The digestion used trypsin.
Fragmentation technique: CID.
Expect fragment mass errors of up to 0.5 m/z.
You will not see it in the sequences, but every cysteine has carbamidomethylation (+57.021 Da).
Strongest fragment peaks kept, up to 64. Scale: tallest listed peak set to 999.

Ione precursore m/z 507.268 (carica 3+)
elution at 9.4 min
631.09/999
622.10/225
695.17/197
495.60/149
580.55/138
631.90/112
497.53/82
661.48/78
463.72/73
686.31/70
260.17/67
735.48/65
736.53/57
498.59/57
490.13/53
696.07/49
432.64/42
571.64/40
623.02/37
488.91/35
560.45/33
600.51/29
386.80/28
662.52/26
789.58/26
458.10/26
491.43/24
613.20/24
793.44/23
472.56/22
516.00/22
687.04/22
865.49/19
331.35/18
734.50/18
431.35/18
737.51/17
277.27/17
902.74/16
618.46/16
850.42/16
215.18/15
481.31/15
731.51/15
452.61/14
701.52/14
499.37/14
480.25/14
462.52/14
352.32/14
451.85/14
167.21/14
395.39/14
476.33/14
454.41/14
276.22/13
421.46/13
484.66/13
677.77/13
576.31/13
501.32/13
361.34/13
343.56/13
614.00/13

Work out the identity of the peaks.
560.45 y4 | 661.48 y5 | 789.58 y6 | 516.00 y8 2+ | 580.55 y9 2+ | 631.09 y10 2+ | 695.17 y11 2+ | 260.17 b2 | 490.13 b4 | 622.10 y10-H2O 2+ | 662.52 y5 isotope

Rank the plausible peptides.
1) MKTEQLQTEQKR: 0.99

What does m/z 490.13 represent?
That's b4 at m/z 490.13, in other words the first 4 residues (MKTE), charge 1+.

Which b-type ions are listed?
b2 and b4.

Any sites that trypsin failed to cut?
2 altogether: after K2 and K11.

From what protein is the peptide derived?
Ribose import permease protein RbsC (rbsC, P36948), residues 1 to 12.